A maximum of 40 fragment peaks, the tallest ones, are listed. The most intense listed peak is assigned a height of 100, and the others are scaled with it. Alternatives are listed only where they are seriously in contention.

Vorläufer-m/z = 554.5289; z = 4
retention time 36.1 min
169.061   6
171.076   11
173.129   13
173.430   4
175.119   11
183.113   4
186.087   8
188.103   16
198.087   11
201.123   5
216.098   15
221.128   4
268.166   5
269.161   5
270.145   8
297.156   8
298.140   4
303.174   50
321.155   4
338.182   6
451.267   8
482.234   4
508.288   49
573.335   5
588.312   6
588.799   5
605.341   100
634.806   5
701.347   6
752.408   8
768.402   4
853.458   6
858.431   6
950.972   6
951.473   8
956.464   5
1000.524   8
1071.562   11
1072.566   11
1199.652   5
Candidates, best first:
#1 NTVGQYESHKAFTFPGLYR: 99%
PTMs: none
Precursor mass error: +0.3 ppm
Bond coverage: 13 of 18
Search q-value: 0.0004
Neutral mass: 2214.086 Da
Ion assignments:
169.061   6 ?
171.076   11 ?
173.129   13 internal-TV-CO
173.430   4 ?
175.119   11 y1
183.113   4 internal-TV-H2O
186.087   8 internal-GQ
188.103   16 a2
198.087   11 b2-H2O
201.123   5 internal-TV
216.098   15 b2
221.128   4 ?
268.166   5 internal-PGL
269.161   5 ?
270.145   8 ?
297.156   8 b3-H2O
298.140   4 b3-NH3
303.174   50 y5++
321.155   4 y2-NH3
338.182   6 y2
451.267   8 y3
482.234   4 b5-H2O
508.288   49 y4
573.335   5 ?
588.312   6 y5-NH3
588.799   5 ?
605.341   100 y5
634.806   5 ?
701.347   6 ?
752.408   8 y6
768.402   4 ?
853.458   6 y7
858.431   6 y14++
950.972   6 y16++
951.473   8 y16++ isotope
956.464   5 ?
1000.524   8 y8
1071.562   11 y9
1072.566   11 y9 isotope
1199.652   5 y10

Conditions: Peptides were produced with trypsin as the protease. These are HCD spectra acquired on Orbitrap Fusion.